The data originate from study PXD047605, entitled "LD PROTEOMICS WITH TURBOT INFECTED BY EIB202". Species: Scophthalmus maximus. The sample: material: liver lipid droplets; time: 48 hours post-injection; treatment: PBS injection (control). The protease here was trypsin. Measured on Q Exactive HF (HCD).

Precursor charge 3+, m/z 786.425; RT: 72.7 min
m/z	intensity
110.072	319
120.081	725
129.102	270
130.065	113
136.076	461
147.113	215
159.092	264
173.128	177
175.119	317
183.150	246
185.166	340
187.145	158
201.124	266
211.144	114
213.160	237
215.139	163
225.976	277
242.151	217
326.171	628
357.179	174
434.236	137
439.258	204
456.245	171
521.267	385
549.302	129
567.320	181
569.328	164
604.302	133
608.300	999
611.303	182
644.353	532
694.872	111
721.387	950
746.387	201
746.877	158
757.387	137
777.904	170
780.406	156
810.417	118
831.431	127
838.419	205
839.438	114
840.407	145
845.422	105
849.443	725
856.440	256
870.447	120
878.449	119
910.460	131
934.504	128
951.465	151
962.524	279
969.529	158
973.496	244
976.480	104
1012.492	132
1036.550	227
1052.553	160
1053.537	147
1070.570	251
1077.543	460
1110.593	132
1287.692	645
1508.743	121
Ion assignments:
175.119 → y1+ +R
434.236 → y4+ +TAS
521.267 → y5+ +S
608.300 → y6+ +S
721.387 → y7+ +L
849.443 → y8+ +Q
962.524 → y9+ +I
1077.543 → y10+ +D
1287.692 → y12+ +PL
644.353 → y12++
694.872 → y13++ +T
213.160 → b2+ +LV
456.245 → b4+ +NE
569.328 → b5+ +L
856.440 → b8+ +SAE
969.529 → b9+ +L
1070.570 → b10+ +T
831.431 → y8-H2O+
1052.553 → b10-H2O+
1053.537 → b10-NH3+
185.166 → a2+
173.128 → internal-LS-CO
183.150 → internal-PL-CO
187.145 → internal-LT-CO
201.124 → internal-LS
211.144 → internal-PL
215.139 → internal-LT
242.151 → internal-IQ
326.171 → internal-PLD
357.179 → internal-NEL
439.258 → internal-PLDI
Proposed sequence: LVNELSAELTPLDIQLSSTASR
P(correct): 99%
Modifications: none | Calculated mass: 2356.2486 Da | Explained intensity: 61% | Backbone bonds with an ion: 14 of 21 | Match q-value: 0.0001